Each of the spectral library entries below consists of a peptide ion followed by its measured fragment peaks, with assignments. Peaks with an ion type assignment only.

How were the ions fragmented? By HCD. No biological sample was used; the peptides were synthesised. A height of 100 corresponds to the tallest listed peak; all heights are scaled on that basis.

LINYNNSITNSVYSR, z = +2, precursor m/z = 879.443
136.0755 28 immonium Y
175.1182 35 y1
199.1802 100 a2
227.1742 46 b2
228.1339 15 IN internal
229.0943 12 NN internal
245.1211 12 y2-NH3
250.1170 51 NY-CO internal
262.1507 22 y2
278.1134 30 NY internal
341.2185 47 b3
408.1860 15 y3-NH3
425.2108 47 y3
524.2832 12 y4
611.3141 22 y5
708.3259 14 y6-NH3
725.3517 22 y6
809.3745 11 y7-NH3
826.4077 77 y7
939.4882 28 y8
1026.5155 42 y9
1123.5497 14 y10-NH3
1140.5594 30 y10
1237.5878 13 y11-NH3
1254.6091 43 y11
1417.6597 28 y12
1514.7002 15 y13-NH3
P(correct): 99%

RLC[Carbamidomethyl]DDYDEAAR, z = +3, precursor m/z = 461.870
112.0870 3 immonium R-NH3
133.0423 2 immonium C(cam)
136.0758 74 immonium Y
158.0922 5 y1-NH3
175.1190 21 y1
215.6146 4 b3^2+
217.0814 4 DE-CO internal
229.1303 5 y2-NH3
231.0612 4 DD internal
242.1979 3 a2
245.0765 6 DE internal
246.1558 13 y2
251.1016 4 DY-CO internal
270.1918 10 b2
279.0986 4 DY internal
300.1660 3 y3-NH3
316.1145 3 DEA internal
317.1928 32 y3
391.0923 2 C[Carbamidomethyl]DD internal
402.2291 3 a3
428.2245 10 y4-H2O
430.2231 19 b3
446.2353 41 y4
543.2516 6 y5-H2O
545.2491 23 b4
561.2623 51 y5
642.2682 2 b5-H2O
643.2526 6 b5-NH3
660.2767 100 b5
724.3246 9 y6
938.3672 10 b7
P(correct): 99%

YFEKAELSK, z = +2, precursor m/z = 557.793
120.0810 24 immonium F
129.1024 29 y1-H2O
130.0865 11 y1-NH3
136.0758 86 immonium Y
147.1129 21 y1
216.1345 8 y2-H2O
234.1452 25 y2
240.1342 12 EK-H2O internal
249.1234 5 FE-CO internal
258.1450 5 EK internal
277.1190 5 FE internal
283.1440 100 a2
311.1385 27 b2
314.1708 3 AEL internal
329.1819 4 EKA internal
338.2077 2 y6^2+
347.2290 14 y3
393.7216 10 y7-H2O^2+
401.2016 3 AELS internal
402.7277 4 y7^2+
442.2664 6 KAEL internal
529.2986 5 y5-H2O
547.3085 31 y5
548.7880 7 precursor-H2O^2+
621.3032 3 b5-H2O
639.3120 4 b5
657.3947 4 y6-H2O
675.4036 36 y6
786.4384 17 y7-H2O
804.4462 67 y7
863.4376 5 b7-H2O
881.4415 5 b7
933.5026 3 y8-H2O
951.5133 23 y8
968.4701 3 b8
P(correct): 99%